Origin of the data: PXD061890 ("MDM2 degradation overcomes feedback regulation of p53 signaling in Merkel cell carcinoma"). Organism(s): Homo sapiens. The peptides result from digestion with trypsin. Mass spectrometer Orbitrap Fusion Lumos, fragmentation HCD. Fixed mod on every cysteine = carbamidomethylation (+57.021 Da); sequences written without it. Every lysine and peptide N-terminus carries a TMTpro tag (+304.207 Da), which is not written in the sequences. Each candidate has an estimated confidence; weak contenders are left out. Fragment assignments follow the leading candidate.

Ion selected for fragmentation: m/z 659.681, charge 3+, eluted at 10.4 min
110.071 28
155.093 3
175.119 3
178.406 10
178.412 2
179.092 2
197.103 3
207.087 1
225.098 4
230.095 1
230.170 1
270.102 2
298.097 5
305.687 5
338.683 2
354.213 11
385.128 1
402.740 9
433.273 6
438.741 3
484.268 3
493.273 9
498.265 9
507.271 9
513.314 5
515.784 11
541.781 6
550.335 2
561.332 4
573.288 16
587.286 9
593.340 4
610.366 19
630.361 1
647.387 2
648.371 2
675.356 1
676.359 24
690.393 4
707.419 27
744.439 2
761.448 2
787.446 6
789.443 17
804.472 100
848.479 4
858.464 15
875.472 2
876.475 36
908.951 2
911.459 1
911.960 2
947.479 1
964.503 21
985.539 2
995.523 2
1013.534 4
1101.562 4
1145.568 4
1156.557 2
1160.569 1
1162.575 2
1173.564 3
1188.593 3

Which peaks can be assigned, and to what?
y1 +R: 175.119
y4 +PQL: 513.314
y5 +P: 610.366
y5++: 305.687
y6 +P: 707.419
y6++: 354.213
y7 +P: 804.472
y7++: 402.740
y8 +C: 964.503
y9 +H: 1101.562
y10 +S: 1188.593
b1 +Q: 433.273
b2 +Q: 561.332
b3 +D: 676.359
b4 +L: 789.443
b5 +S: 876.475
b6 +H: 1013.534
b6++: 507.271
b7 +C: 1173.564
b7++: 587.286
y5-NH3: 593.340
y6-NH3: 690.393
y7-NH3: 787.446
y8-NH3: 947.479
b5-H2O: 858.464
b6-H2O: 995.523
b6-H2O++: 498.265
a4: 761.448
a5: 848.479
a6: 985.539
a7: 1145.568
int(SH-CO): 197.103
int(SH-H2O): 207.087
int(SH): 225.098
int(HC-CO): 270.102
int(HC): 298.097
int(SHC): 385.128
int(PPPPQL): 630.361
imm. H: 110.071

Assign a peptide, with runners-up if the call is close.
{"QQDLSHCPPPPQLR": 0.99}